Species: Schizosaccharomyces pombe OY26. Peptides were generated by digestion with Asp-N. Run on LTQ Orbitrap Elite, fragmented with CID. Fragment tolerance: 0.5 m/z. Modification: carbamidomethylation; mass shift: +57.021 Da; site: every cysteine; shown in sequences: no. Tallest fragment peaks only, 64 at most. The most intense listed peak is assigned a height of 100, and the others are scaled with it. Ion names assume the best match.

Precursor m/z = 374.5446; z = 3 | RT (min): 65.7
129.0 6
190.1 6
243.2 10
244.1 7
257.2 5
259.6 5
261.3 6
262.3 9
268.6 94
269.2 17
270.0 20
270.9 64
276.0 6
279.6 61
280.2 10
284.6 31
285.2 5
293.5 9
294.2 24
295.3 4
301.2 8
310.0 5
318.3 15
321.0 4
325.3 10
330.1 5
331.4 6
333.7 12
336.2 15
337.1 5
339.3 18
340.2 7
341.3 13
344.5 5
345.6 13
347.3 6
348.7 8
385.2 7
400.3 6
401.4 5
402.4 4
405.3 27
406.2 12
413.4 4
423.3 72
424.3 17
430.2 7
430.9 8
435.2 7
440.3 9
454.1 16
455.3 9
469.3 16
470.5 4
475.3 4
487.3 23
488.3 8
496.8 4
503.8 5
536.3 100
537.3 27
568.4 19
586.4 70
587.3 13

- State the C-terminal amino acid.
  K (lysine).

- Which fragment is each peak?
    268.6 y4^2+
  294.2 y2
  301.2 b3
  318.3 y5^2+
  341.3 b7-H2O^2+
  400.3 b4
  405.3 y3-H2O
  423.3 y3
  424.3 y3 M+1
  469.3 b5-H2O
  470.5 b5-H2O M+1
  487.3 b5
  503.8 y9^2+
  536.3 y4
  537.3 y4 M+1
  568.4 b6-H2O
  586.4 b6
  587.3 b6 M+1

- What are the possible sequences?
  DGKVSVLEFK - 0.99

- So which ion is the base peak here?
  You are looking at y4 at m/z 536.3, which corresponds to the last 4 residues (LEFK), charge 1+.

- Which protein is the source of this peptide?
  Protein transport protein sec13 (sec13, O94319), residues 122 to 131.

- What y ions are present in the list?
  y2, y3, y4, y5 and y9.